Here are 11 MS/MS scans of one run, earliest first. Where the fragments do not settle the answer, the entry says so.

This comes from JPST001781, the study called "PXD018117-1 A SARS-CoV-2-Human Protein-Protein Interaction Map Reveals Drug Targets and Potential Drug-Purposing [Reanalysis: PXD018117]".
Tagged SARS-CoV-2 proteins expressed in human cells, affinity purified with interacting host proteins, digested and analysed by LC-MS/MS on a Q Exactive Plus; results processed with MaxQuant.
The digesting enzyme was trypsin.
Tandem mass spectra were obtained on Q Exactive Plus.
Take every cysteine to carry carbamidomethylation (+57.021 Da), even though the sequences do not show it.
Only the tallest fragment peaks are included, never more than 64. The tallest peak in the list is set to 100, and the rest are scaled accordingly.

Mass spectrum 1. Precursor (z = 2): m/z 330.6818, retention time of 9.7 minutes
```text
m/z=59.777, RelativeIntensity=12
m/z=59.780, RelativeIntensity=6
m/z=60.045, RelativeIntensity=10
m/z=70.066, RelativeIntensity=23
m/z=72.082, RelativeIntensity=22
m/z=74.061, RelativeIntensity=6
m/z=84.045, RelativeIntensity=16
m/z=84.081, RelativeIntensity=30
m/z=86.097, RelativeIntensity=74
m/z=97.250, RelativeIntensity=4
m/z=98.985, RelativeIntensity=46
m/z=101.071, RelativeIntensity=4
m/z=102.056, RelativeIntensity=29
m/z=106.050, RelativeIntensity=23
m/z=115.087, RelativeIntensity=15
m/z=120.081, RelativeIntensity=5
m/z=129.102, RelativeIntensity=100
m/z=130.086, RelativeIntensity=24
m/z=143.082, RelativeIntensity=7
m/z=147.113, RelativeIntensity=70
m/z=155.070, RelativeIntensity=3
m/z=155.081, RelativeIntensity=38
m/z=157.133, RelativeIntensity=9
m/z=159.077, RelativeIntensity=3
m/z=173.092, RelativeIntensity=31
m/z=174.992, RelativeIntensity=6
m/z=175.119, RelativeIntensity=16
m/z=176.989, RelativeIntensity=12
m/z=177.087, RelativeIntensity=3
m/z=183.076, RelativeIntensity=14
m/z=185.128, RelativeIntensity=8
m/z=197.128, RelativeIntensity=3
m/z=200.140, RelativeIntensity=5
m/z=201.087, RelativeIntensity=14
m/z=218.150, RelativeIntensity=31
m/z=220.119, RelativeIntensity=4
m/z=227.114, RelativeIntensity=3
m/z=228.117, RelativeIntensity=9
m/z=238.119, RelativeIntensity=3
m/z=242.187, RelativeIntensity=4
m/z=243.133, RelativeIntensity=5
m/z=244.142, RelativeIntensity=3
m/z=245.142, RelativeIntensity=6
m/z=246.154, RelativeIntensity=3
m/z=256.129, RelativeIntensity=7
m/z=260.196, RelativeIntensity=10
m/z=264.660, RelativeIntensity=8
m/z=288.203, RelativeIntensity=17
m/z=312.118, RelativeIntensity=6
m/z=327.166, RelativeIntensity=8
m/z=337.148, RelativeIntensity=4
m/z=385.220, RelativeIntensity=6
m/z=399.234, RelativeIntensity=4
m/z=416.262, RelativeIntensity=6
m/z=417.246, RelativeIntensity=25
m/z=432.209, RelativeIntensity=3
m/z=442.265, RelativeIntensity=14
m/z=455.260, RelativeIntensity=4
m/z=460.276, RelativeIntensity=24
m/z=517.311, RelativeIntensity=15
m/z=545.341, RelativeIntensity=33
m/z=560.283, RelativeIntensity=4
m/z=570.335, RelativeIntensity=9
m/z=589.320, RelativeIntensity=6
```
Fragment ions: no assignments
First choice: none found
Neutral mass: 659.349 Da

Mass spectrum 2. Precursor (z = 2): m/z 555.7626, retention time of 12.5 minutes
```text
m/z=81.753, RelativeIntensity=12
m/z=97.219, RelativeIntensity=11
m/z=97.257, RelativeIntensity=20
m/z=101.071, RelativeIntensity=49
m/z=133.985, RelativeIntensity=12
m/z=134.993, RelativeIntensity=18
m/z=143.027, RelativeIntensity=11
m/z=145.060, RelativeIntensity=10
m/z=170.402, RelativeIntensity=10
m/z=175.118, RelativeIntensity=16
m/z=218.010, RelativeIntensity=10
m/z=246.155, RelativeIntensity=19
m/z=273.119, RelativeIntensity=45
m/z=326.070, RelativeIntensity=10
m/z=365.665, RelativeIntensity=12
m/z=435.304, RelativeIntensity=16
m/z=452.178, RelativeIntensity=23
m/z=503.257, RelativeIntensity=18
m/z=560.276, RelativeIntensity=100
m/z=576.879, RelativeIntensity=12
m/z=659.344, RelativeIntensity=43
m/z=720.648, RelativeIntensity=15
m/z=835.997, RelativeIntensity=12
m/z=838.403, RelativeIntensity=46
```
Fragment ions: no assignments
First choice: not identified
Neutral mass: 1109.511 Da

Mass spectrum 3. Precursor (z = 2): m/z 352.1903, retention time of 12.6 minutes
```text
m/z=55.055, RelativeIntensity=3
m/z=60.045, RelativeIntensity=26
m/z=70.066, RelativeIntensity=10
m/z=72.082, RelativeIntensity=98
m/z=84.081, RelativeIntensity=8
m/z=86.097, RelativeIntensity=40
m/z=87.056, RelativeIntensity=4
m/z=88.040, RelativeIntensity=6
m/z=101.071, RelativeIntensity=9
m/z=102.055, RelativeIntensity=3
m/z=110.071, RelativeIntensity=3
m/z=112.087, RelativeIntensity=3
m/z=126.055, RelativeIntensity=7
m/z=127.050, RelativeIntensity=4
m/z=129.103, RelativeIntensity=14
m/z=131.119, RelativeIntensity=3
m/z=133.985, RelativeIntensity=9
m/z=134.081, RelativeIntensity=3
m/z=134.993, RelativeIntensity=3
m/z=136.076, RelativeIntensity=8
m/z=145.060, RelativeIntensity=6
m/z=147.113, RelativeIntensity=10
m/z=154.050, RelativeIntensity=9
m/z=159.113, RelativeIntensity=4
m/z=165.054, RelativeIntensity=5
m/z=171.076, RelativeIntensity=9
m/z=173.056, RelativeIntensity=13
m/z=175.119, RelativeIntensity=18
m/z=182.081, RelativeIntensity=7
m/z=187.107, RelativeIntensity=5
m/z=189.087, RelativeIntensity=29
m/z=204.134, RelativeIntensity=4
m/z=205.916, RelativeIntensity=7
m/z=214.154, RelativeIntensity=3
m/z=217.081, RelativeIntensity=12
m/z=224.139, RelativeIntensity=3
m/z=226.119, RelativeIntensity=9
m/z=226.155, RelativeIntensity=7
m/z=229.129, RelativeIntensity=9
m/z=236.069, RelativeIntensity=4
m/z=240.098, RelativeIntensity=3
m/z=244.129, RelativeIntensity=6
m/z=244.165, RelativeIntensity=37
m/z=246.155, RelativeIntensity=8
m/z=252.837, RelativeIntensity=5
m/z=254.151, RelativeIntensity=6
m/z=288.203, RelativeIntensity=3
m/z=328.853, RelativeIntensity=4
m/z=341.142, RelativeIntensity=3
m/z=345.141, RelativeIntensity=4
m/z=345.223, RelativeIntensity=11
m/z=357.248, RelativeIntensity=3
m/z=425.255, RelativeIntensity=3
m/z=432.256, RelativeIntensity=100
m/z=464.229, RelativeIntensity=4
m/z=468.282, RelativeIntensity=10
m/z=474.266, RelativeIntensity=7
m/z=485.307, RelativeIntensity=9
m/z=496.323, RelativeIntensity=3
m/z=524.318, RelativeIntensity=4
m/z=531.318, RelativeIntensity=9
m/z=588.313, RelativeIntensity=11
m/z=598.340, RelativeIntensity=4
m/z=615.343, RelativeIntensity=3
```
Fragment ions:
| m/z | ion |
|---|---|
| 175.119 | y1 +R |
| 246.155 | y2 +A |
| 345.223 | y3 +V |
| 432.256 | y4 +S |
| 531.318 | y5 +V |
| 173.056 | b2 +DG |
| 229.129 | y2-NH3 |
| 341.142 | b4-H2O |
| 88.040 | a1 |
| 145.060 | a2 |
| 244.129 | a3 |
| 159.113 | int(VS-CO) |
| 187.107 | int(VS) |
| 60.045 | S immonium |
| 72.082 | V immonium |
| 112.087 | R-NH3 immonium |
First choice: DGVSVAR
Confidence: likely
Lower-ranked matches: none
Neutral mass: 702.366 Da

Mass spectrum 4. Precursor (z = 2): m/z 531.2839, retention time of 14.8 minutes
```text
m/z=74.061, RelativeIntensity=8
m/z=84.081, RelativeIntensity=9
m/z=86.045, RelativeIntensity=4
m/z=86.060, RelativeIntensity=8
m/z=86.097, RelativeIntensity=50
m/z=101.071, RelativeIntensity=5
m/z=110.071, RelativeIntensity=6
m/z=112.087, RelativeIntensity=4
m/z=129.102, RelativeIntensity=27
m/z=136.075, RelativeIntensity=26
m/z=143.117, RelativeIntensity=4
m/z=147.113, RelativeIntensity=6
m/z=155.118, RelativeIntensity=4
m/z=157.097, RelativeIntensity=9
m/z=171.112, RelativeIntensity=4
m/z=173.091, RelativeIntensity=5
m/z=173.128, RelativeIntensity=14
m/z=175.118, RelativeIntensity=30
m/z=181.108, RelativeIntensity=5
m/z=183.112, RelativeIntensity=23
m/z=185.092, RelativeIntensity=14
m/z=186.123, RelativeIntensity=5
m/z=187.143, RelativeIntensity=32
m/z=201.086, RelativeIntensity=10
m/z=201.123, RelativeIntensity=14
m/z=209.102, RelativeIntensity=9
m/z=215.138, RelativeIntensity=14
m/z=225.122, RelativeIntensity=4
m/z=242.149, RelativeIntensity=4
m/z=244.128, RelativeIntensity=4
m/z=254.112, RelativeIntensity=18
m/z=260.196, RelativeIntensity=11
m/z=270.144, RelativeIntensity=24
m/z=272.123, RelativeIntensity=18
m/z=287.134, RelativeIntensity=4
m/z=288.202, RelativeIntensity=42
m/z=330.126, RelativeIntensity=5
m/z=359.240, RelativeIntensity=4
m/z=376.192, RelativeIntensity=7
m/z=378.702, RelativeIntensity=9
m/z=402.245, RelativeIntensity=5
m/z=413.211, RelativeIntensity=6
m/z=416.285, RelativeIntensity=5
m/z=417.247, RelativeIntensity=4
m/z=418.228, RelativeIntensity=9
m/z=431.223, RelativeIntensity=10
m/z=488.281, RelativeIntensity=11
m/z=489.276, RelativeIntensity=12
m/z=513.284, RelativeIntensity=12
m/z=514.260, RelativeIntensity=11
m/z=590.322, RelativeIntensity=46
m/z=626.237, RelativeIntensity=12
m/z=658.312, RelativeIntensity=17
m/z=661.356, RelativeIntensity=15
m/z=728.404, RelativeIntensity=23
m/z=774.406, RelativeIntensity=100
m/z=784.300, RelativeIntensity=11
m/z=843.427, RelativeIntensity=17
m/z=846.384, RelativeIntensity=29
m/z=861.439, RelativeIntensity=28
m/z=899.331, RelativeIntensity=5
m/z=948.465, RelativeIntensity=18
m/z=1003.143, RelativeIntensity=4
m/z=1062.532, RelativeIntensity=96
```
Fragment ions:
| m/z | ion |
|---|---|
| 147.113 | y1 +K |
| 774.406 | y7 |
| 861.439 | y8 +S |
| 431.223 | y8^2+ |
| 948.465 | y9 +S |
| 201.123 | b2 +IS |
| 129.102 | y1-H2O |
| 378.702 | y7-H2O^2+ |
| 843.427 | y8-H2O |
| 183.112 | b2-H2O |
| 270.144 | b3-H2O |
| 173.128 | a2 |
| 74.061 | T immonium |
| 84.081 | K-NH3 immonium |
| 86.097 | L/I immonium |
| 112.087 | R-NH3 immonium |
First choice: ISSERSGTPK
Confidence: toss-up
Lower-ranked matches: LSSKEQNQK - long shot
Neutral mass: 1060.553 Da

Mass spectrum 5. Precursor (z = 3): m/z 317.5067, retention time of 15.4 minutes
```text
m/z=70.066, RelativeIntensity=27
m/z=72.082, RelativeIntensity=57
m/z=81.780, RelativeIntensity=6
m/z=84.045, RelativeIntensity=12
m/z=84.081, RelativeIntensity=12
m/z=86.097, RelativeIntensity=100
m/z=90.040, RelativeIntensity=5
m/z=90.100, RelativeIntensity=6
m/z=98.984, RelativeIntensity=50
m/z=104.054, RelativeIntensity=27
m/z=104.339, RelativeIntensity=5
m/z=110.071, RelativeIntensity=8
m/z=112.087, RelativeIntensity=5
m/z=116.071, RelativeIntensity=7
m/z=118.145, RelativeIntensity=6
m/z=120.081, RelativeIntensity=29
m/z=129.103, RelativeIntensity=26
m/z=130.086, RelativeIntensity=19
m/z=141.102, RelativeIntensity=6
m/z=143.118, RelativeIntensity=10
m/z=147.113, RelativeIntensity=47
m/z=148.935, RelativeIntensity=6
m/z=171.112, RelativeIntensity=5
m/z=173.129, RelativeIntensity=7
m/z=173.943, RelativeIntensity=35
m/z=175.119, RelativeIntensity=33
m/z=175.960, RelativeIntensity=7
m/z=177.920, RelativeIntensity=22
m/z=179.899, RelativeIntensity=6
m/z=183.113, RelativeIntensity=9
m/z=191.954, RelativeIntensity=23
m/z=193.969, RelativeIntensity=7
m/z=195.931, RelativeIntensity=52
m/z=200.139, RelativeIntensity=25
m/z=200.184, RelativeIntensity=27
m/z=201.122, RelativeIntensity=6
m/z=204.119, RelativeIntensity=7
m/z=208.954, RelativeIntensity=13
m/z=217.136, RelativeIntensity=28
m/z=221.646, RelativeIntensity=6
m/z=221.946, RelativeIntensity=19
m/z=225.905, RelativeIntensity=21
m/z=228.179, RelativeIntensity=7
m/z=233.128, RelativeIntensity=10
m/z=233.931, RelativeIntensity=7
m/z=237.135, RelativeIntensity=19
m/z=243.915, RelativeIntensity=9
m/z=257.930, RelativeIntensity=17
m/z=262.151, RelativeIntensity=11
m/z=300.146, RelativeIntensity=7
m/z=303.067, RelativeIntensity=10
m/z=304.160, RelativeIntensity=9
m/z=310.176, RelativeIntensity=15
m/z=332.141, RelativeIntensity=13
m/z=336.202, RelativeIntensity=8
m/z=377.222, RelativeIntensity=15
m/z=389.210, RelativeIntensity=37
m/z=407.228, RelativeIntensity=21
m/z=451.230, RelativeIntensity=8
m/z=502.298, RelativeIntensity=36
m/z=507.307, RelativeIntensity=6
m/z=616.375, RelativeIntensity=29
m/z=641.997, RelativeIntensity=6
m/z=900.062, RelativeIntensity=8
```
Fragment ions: no assignments
First choice: no confident match
Neutral mass: 949.498 Da

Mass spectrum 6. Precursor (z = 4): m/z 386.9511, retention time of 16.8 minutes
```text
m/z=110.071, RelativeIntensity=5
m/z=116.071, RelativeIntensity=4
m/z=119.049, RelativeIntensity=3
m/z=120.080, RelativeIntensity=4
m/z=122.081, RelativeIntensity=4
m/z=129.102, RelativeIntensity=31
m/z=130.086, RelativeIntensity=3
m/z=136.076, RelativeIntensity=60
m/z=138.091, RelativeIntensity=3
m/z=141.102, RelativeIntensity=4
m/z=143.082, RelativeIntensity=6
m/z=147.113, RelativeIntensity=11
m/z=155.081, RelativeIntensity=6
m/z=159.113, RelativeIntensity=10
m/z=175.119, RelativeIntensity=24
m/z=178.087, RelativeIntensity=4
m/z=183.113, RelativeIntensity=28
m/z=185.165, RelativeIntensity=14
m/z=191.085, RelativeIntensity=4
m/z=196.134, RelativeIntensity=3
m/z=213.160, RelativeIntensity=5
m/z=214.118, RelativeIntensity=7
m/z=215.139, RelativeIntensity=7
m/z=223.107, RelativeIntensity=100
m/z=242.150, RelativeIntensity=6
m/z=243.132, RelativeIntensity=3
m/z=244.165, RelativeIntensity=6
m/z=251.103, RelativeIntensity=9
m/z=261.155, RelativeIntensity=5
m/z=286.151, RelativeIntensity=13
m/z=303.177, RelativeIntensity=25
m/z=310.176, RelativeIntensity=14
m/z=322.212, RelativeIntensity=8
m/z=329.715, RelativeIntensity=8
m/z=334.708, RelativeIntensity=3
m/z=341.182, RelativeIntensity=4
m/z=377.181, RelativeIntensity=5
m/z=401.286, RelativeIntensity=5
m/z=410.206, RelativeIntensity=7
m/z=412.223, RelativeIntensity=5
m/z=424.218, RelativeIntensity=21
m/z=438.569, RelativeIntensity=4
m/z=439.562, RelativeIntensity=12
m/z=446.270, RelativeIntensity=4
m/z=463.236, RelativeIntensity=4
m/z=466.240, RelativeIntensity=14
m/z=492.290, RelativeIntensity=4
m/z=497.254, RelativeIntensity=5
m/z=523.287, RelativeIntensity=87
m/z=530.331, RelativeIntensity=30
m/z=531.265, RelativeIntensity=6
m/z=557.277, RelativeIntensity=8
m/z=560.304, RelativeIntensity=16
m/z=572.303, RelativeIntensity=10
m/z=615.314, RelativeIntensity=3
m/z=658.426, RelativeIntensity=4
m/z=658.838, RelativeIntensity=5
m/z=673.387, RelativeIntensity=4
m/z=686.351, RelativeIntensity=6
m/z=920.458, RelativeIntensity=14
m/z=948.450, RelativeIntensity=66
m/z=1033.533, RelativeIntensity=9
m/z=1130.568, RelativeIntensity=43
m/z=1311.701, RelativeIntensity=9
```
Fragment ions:
| m/z | ion |
|---|---|
| 175.119 | y1 +R |
| 303.177 | y2 +Q |
| 466.240 | y3 +Y |
| 497.254 | y7^2+ |
| 1130.568 | y8 +H |
| 658.838 | y10^2+ +SV |
| 439.562 | y10^3+ |
| 286.151 | y2-NH3 |
| 557.277 | y8-NH3^2+ |
| 410.206 | b7-H2O^2+ |
| 948.450 | b8-H2O |
| 110.071 | H immonium |
| 136.076 | Y immonium |
First choice: EVSVHREEIYQR
Confidence: very likely
Lower-ranked matches: none
Modified residues: none; Calculated monoisotopic mass: 1543.7743 Da; Intensity explained: 33%; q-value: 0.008; Neutral mass: 1543.775 Da

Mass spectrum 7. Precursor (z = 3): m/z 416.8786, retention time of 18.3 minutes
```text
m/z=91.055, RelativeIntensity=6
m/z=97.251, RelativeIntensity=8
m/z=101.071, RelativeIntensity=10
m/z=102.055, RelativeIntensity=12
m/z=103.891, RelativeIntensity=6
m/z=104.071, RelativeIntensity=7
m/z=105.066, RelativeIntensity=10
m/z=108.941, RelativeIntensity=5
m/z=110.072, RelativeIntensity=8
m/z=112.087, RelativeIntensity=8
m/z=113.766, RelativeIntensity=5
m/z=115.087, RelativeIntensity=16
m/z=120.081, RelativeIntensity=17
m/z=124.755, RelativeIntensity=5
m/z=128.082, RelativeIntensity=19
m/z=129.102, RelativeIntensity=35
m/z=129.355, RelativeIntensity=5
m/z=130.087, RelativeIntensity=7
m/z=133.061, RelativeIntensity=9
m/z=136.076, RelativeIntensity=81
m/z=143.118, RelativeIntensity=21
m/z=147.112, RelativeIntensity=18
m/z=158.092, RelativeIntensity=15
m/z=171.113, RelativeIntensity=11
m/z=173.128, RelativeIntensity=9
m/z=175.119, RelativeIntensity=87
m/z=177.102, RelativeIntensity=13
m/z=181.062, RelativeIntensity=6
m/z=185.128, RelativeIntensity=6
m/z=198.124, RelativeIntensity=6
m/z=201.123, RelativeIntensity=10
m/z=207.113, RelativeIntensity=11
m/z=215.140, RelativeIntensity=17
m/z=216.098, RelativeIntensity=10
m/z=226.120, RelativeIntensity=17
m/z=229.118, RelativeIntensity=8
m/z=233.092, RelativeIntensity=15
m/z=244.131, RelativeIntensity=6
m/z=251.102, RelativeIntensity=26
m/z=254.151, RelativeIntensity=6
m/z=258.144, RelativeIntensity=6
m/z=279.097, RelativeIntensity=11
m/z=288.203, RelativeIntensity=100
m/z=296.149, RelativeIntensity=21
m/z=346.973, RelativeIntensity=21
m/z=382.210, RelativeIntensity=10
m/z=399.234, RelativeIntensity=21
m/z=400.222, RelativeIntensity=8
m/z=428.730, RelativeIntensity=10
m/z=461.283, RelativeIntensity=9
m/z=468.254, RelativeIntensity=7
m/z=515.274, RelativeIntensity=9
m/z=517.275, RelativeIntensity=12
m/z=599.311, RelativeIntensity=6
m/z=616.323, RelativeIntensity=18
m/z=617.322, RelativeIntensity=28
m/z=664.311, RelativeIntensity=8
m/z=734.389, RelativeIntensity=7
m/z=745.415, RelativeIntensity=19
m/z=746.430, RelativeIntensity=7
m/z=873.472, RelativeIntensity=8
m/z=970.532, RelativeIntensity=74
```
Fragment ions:
| m/z | ion |
|---|---|
| 175.119 | y1 +R |
| 288.203 | y2 +L |
| 617.322 | y5 +EAE |
| 745.415 | y6 +K |
| 873.472 | y7 +Q |
| 970.532 | y8 +P |
| 279.097 | b2 +YD |
| 158.092 | y1-NH3 |
| 399.234 | y3-H2O |
| 400.222 | y3-NH3 |
| 599.311 | y5-H2O |
| 428.730 | y7-NH3^2+ |
| 251.102 | a2 |
| 198.124 | int(PQ-CO) |
| 226.120 | int(PQ) |
| 258.144 | int(KE) |
| 101.071 | Q immonium |
| 102.055 | E immonium |
| 112.087 | R-NH3 immonium |
| 136.076 | Y immonium |
First choice: YDPQKEAELR
Confidence: very likely
Lower-ranked matches: none
Modified residues: none; Calculated monoisotopic mass: 1247.6146 Da; Intensity explained: 54%; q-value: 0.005; Neutral mass: 1247.614 Da

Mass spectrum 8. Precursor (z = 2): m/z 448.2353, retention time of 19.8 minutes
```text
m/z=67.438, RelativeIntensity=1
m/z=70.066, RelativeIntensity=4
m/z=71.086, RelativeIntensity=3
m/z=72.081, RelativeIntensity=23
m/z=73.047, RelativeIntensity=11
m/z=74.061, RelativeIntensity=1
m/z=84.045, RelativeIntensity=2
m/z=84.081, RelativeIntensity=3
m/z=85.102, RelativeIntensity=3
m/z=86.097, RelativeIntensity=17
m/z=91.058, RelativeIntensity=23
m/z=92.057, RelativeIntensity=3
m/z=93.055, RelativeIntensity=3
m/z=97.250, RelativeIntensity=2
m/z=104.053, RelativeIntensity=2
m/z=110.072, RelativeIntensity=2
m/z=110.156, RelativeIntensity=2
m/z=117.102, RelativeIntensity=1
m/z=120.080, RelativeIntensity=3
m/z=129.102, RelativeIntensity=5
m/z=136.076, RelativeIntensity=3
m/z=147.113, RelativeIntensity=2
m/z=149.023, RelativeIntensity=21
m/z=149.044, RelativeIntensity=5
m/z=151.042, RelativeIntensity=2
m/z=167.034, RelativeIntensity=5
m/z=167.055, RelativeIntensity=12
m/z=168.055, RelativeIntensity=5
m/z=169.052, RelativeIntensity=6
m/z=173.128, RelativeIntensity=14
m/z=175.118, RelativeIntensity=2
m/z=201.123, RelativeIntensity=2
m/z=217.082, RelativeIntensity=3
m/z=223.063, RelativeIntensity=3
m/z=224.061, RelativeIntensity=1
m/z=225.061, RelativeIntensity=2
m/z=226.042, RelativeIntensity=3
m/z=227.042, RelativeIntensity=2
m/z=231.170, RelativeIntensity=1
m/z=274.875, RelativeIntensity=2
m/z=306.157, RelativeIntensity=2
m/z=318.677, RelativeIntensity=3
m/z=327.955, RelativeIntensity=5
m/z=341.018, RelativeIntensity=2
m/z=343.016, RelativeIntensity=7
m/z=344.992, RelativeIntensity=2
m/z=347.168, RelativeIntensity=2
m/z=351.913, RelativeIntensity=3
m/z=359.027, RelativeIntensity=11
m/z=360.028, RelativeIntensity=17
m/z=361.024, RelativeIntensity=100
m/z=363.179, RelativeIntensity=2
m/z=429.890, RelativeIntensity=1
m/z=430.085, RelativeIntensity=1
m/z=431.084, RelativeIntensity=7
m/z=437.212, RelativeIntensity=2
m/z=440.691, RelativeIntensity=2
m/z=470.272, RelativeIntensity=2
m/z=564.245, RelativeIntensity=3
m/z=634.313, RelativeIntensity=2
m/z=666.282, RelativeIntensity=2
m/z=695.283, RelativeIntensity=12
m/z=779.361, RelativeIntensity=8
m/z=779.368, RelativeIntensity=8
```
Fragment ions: no assignments
First choice: unknown
Neutral mass: 894.456 Da

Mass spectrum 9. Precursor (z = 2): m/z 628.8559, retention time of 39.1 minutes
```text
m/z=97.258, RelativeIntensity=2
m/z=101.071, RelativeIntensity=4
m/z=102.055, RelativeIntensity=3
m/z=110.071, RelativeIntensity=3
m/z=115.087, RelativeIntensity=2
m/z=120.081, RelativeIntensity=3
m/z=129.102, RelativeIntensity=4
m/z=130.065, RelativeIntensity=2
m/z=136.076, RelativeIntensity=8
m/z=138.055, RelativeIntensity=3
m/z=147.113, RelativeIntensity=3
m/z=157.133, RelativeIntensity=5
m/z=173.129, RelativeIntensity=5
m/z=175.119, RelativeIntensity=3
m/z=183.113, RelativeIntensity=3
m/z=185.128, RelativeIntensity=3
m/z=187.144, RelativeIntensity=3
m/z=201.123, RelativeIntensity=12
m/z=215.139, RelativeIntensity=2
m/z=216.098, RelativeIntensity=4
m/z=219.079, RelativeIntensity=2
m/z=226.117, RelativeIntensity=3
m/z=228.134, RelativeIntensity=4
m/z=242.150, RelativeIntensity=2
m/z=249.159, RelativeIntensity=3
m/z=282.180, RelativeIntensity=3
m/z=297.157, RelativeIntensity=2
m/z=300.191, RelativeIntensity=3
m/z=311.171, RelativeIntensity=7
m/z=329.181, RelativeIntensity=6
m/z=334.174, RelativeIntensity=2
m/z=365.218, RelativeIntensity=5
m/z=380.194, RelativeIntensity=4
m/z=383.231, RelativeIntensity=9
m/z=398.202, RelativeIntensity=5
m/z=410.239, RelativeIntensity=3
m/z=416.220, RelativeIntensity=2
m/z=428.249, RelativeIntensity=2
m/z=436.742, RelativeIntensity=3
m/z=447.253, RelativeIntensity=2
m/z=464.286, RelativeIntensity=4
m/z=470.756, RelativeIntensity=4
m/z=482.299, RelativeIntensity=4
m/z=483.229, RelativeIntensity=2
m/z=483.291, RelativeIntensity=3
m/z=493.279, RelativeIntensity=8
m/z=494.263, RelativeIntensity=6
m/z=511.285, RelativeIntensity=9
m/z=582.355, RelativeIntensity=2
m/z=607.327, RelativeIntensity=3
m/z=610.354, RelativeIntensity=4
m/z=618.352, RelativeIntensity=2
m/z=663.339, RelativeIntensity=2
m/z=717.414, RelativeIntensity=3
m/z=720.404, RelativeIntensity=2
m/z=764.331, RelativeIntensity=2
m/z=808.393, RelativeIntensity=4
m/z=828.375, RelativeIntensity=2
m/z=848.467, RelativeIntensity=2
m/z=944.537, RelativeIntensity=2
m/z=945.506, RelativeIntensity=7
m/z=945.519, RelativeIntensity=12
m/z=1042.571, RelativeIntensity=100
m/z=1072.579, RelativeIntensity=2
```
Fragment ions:
| m/z | ion |
|---|---|
| 175.119 | y1 +R |
| 607.327 | y5 |
| 720.404 | y6 +I |
| 848.467 | y7 +Q |
| 945.519 | y8 +P |
| 1042.571 | y9 +P |
| 215.139 | b2 +LT |
| 416.220 | y7-NH3^2+ |
| 187.144 | a2 |
| 311.171 | int(QIS-H2O) |
| 329.181 | int(QIS) |
| 101.071 | Q immonium |
First choice: LTPPQISTLMR
Confidence: likely
Lower-ranked matches: none
Neutral mass: 1255.697 Da

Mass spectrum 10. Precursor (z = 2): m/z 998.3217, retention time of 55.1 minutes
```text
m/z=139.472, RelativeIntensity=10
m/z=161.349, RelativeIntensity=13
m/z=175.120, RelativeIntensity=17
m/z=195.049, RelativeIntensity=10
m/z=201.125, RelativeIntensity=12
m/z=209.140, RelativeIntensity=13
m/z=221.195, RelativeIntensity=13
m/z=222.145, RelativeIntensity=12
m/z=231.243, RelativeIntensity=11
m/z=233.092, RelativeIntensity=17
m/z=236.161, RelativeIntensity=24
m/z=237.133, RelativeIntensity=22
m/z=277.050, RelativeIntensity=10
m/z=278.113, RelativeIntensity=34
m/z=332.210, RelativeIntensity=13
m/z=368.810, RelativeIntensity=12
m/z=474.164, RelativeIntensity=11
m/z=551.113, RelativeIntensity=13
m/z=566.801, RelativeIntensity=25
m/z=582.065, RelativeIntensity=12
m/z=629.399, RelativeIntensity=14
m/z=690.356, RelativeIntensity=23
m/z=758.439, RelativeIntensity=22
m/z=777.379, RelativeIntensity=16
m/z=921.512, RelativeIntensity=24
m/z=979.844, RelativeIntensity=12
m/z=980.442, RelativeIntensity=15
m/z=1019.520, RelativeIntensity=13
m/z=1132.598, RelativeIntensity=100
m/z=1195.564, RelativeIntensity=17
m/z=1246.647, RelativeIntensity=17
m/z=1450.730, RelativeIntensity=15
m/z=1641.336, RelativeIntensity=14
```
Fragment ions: no assignments
First choice: unidentified
Neutral mass: 1994.629 Da

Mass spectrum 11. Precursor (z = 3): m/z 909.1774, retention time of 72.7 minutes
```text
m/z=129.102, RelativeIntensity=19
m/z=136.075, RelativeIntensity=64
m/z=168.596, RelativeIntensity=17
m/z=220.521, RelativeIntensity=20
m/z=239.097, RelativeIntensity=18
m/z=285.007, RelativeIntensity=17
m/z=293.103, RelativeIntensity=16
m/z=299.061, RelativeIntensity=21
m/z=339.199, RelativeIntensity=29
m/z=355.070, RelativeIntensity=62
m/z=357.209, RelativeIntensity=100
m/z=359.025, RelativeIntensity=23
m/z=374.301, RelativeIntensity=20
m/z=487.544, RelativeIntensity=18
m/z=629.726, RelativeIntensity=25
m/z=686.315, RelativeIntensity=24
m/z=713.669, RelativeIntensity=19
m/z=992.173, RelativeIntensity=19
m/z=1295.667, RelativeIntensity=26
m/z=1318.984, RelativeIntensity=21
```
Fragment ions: no assignments
First choice: not identified
Neutral mass: 2724.510 Da